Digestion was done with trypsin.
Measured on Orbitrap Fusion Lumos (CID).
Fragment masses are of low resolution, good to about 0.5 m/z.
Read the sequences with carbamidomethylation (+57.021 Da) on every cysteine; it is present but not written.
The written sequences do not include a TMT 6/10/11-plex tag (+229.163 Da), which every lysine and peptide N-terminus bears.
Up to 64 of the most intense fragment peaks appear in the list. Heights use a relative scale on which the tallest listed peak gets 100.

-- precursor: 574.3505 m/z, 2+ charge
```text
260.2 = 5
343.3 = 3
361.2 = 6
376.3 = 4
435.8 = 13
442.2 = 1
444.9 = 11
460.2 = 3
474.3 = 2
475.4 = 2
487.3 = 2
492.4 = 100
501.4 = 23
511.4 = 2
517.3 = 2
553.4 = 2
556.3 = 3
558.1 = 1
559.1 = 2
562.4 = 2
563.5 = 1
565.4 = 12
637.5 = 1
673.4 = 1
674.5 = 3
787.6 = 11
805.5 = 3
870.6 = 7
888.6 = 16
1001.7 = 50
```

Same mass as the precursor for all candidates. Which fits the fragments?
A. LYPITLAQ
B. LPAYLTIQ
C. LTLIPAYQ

Candidate B.

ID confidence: 99%
Peak identities:
260.2: y2
361.2: y3
511.4: b3
565.4: precursor-H2O(2+)
674.5: b4
787.6: b5
805.5: y7
870.6: b6-H2O
888.6: b6
1001.7: b7